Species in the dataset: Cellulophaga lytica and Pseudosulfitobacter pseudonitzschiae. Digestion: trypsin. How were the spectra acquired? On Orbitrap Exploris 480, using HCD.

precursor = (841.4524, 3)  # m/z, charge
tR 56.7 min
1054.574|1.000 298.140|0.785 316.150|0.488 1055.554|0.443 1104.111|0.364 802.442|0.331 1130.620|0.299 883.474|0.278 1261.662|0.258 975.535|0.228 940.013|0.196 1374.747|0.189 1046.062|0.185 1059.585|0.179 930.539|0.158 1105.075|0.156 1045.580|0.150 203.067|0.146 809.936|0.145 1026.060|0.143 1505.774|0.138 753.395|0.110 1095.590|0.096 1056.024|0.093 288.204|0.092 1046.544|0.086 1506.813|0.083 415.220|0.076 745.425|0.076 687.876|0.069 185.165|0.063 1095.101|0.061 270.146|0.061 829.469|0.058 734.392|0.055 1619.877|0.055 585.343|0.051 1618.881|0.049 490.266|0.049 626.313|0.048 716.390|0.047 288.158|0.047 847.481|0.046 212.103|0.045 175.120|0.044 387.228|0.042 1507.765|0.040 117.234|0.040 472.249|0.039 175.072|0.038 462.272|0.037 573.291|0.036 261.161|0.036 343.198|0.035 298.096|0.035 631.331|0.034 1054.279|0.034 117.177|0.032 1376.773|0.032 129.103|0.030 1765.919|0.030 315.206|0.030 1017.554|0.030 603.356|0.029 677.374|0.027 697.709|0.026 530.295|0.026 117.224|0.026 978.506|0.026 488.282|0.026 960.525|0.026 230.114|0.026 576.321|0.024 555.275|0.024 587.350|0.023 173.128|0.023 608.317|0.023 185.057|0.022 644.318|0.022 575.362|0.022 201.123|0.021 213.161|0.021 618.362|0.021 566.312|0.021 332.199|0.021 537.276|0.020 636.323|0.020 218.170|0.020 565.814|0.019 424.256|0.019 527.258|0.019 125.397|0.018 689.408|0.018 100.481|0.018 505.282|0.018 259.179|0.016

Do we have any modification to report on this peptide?
No modification to report.

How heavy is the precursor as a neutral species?
2521.335 Da, where the mass equals 3 times (m/z − 1.00728).

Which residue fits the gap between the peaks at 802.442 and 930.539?
gap=128.097; residue=lysine (K); residue mass=128.095

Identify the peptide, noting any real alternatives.
DSLVGTALFLMLMAEKGGTVAELR
Confidence: 0.99

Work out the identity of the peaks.
mz,ion
173.13,SL-CO internal
175.07,a2
175.12,y1
185.06,b2-H2O
185.17,LV-CO internal
201.12,SL internal
203.07,b2
212.10,GTA-H2O internal
213.16,LV internal
230.11,GTA internal
261.16,LF internal
288.16,a3
288.20,y2
298.14,b3-H2O
316.15,b3
332.20,ALF internal
343.20,GTAL internal
387.23,a4
415.22,b4
472.25,b5
488.28,y4
505.28,LFLM internal
530.30,y10²⁺
555.28,b6-H2O
565.81,y11²⁺
566.31,y11²⁺ 13C
573.29,b6
587.35,y5
626.31,b7-H2O
631.33,y12²⁺
644.32,b7
687.88,y13²⁺
745.43,y7
753.40,y14²⁺
802.44,y8
809.94,y15²⁺
883.47,y16²⁺
930.54,y9
940.01,y17²⁺
975.54,y18²⁺
1017.55,b10
1026.06,y19²⁺
1046.06,y20-NH3²⁺
1054.57,y20²⁺
1059.59,y10
1095.10,y21-H2O²⁺
1095.59,y21-NH3²⁺
1104.11,y21²⁺
1130.62,y11
1374.75,y13
1505.77,y14
1618.88,y15
1619.88,y15 13C
1765.92,y16

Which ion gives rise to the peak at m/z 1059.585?
Ion: y10. m/z: 1059.585. Corresponds to the last 10 residues (EKGGTVAELR), charge 1+.

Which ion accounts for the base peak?
The ion at m/z 1054.574 is y20²⁺, corresponding to the last 20 residues (GTALFLMLMAEKGGTVAELR), charge 2+.

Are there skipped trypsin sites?
After K16; 1 in total.

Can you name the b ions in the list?
b2, b3, b4, b5, b6, b7 and b10.